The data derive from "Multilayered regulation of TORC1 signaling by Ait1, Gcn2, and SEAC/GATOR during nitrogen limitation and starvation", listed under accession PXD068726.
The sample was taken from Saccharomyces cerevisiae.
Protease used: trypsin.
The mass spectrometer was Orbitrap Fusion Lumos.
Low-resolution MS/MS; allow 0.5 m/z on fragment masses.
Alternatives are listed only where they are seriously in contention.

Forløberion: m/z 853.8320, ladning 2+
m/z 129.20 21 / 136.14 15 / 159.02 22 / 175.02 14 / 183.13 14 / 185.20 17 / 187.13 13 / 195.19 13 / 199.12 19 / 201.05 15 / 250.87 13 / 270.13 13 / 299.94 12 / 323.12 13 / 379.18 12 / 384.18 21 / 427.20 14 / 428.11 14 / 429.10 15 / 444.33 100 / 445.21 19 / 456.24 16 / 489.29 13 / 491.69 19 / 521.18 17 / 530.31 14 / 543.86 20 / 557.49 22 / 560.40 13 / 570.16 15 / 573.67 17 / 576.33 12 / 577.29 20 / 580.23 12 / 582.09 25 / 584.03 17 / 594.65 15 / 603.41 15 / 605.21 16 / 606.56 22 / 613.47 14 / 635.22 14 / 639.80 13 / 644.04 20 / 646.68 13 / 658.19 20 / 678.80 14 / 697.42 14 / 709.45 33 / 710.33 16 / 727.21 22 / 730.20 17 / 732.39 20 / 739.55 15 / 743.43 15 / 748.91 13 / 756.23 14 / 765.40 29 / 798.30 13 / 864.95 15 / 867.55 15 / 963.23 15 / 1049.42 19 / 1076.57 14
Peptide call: GGAENNTS[Phospho]AS[Phospho]TLPGDR
Estimated confidence: about even, 45%
Runners-up: GGAENNT[Phospho]SAS[Phospho]TLPGDR [less likely, 35%]; GGAENNT[Phospho]S[Phospho]ASTLPGDR [less likely, 5%]; GGAENNTS[Phospho]AST[Phospho]LPGDR [less likely, 5%]
The peaks do not settle the modification site.
Organism: Saccharomyces cerevisiae; Neutral mass: 1705.649 Da
What each peak is, taking the likeliest candidate: 175.02 = y1; 429.10 = b5; 444.33 = y4; 445.21 = y4+i; 557.49 = y5; 639.80 = y11(2+); 1049.42 = b10